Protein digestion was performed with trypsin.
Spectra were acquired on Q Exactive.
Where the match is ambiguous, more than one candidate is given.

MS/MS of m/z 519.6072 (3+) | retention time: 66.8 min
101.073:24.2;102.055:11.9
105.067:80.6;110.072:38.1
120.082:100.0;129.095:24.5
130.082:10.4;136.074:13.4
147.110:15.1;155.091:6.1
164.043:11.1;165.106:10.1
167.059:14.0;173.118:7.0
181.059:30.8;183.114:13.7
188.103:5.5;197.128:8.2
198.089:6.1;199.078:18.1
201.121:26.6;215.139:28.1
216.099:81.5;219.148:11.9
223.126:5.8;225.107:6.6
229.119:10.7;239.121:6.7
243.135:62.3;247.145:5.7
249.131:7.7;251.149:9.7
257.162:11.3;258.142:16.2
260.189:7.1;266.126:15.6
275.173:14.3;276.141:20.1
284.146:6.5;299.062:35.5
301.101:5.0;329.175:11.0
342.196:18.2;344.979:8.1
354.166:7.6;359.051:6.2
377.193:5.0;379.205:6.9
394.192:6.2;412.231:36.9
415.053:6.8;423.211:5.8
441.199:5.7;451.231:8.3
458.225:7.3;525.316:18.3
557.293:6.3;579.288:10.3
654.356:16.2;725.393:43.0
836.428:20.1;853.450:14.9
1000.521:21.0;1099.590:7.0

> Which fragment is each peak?
y1 +K (147.110) | y2 +Q (275.173) | y3 +H (412.231) | y4 +I (525.316) | y5 +E (654.356) | y6 +A (725.393) | y7 +Q (853.450) | y8 +F (1000.521) | y9 +V (1099.590) | b2 +SQ (216.099) | b4 +LE (458.225) | b5 +V (557.293) | y2-H2O (257.162) | y2-NH3 (258.142) | y7-NH3 (836.428) | b2-H2O (198.089) | b4-NH3 (441.199) | a2 (188.103) | int LE-CO (215.139) | int VF-CO (219.148) | int EV (229.119) | int LE (243.135) | int VF (247.145) | int IH (251.149) | int HQ (266.126) | int AEIH (451.231) | E immonium (102.055) | H immonium (110.072) | F immonium (120.082)

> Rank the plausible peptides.
1. SQLEVFQAEIHQK (99%)